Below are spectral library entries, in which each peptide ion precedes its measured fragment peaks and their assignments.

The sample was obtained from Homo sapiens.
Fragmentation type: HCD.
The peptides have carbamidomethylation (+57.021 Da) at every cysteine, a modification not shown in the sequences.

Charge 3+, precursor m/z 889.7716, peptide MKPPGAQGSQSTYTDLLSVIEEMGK
101.072|441 immonium Q
104.053|710 immonium M
120.081|382
129.103|10000 y1-H2O
136.076|2512 immonium Y
147.113|369 y1
201.124|416 internal LS
204.135|1396 y2
215.122|443
237.123|416 internal TY-CO
243.136|389 internal IE
260.143|2461 b2
265.119|488 internal TY
323.173|438 internal PPGA
330.167|550 internal TDL
335.175|1818 y3
362.135|341 internal YTD-H2O
372.176|579 internal IEE
380.145|486 internal YTD
411.227|379
446.208|563 y4-H2O
451.227|643 internal PPGAQ
464.218|1547 y4
528.743|342
558.280|641
575.248|525 y5-H2O
577.275|354 b12-NH3^2
593.260|2213 y5
595.278|464
636.776|369
706.344|3560 y6
709.335|342
709.832|343
710.355|475
723.342|1011
766.351|537 b15-H2O^2
775.351|1838 b15^2
792.363|418
805.413|2200 y7
810.374|770
818.397|355
831.892|413 b16^2
874.434|379 y8-H2O
875.412|515 y8-NH3
891.473|384
892.445|8003 y8
911.420|726
982.479|602 b10
1005.530|4067 y9
1069.514|553 b11
1074.488|503
1118.616|1091 y10
1152.551|452 b12-H2O
1170.556|821 b12
1175.535|356
1204.593|798 y23^2
1205.577|880
1233.640|1575 y11
1290.560|1802
1333.616|356 b13
1334.681|1929 y12
1403.646|417
1497.754|589 y13
1549.701|338 b15
Reliability: 99%

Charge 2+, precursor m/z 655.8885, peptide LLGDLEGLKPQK
115.087|717
120.081|1231
129.102|3115 y1-H2O
130.087|764 y1-NH3
143.082|1074
147.113|1608 y1
175.119|629
199.181|10000 a2
226.119|1451 internal PQ
227.176|3445 b2
229.100|699
243.135|586 internal LE
251.123|1107
258.145|993 y2-NH3
284.197|834 b3
286.140|3098 internal LGD
300.156|606 internal LEG
306.159|1664
337.188|537
354.207|577
371.229|612 a4
372.225|6606 y3
390.198|680
399.224|2566 b4
415.184|637 internal GDLE
454.196|625
456.778|672 y8^2
484.314|687
500.322|2373 y4
518.257|561
528.268|1025
539.255|587
542.805|4072 y10^2
557.297|819
567.281|617
585.289|1879
599.345|2952 y11^2
617.320|1069
618.332|639
647.830|1447
659.349|1287
661.330|850
670.426|4868 y6
686.838|1514
687.330|952
698.376|765 b7
716.392|668
717.387|585
722.358|958
722.852|1007
772.880|1105
773.372|1191
781.459|692 y7-H2O
783.443|639
799.467|3459 y7
846.918|694
869.456|1009
912.553|2306 y8
967.506|540
989.507|549
1027.576|814 y9
1067.590|558
1084.601|9175 y10
1197.694|595 y11
Reliability: 99%